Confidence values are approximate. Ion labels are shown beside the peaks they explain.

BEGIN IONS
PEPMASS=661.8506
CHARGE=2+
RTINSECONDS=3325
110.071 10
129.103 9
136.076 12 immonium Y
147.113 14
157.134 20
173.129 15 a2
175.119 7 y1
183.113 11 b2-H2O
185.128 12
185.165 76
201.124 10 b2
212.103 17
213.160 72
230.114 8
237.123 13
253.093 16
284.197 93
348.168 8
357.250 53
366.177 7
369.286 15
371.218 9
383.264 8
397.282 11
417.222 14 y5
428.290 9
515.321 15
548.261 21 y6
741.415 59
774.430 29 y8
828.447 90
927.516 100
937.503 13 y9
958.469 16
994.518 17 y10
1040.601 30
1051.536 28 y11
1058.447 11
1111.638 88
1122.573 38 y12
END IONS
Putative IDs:
#1 VTAGGYIIMGGGAR, probability 0.99
Mods: none
Molecular formula: C57H95N17O17S
Cleavages seen: 8 of 13
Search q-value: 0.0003
From protein: DUF4380 domain-containing protein (Moth_2023, Q2RGX0)
Protein positions: 333-346
Taxon: Moorella thermoacetica
Residues the ladder does not order: V1-T2, G10-A13
Looks chimeric with: IVAIVSPESAPIK (2+), giving y1 147.113, b2 213.160, b3 284.197, y3 357.250, b4 397.282, y4 428.290, y5 515.321, y7 741.415, y8 828.447, y9 927.516, y10 1040.601, y11 1111.638

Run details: Species sampled: Moorella thermoacetica ATCC 39073. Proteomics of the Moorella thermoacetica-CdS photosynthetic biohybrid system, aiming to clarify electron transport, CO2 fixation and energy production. Sample conditions: strain: ATCC 39073. Protein digestion was performed with trypsin. Acquired on Orbitrap Fusion Lumos with HCD.